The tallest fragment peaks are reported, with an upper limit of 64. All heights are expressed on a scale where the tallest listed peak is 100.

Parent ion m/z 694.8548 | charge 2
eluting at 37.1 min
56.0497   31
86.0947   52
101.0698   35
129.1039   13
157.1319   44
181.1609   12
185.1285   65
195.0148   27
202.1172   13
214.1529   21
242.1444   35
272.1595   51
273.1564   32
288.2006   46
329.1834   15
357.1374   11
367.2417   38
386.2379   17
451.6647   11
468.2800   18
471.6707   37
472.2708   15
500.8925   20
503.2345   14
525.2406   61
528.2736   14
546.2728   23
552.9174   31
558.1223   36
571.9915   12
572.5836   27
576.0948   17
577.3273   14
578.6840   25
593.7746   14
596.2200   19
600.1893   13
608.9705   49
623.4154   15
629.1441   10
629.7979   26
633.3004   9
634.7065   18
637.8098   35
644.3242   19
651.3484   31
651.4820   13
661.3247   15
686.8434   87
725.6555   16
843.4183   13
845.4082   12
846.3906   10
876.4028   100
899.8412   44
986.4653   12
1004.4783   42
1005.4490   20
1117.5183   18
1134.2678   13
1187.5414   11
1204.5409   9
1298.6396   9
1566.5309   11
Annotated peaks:
288.2006: y2 +LR
876.4028: y7
185.1285: b2 +LA
272.1595: b3 +S
843.4183: b8
528.2736: y4-H2O
1187.5414: y10-NH3
629.7979: y11-NH3 2+
157.1319: a2
329.1834: internal SLQ
86.0947: imm(L/I)
101.0698: imm(Q)
Possible sequences:
1. LASLQSENEELR - 0.99
Modifications: none | Chemical formula: C57H97N17O23 | Bonds covered: 5 of 11 | Neutral mass: 1387.695 Da

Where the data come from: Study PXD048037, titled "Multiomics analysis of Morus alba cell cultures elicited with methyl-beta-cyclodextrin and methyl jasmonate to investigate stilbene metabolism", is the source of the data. This one is from Morus alba. The sample: material: suspension culture cells; extract: total protein, phenol extraction, tryptic digest; treatment: control (unelicited); time: 72 h. Protease: trypsin. Spectra were recorded on 6550 iFunnel Q-TOF LC/MS using CID fragmentation.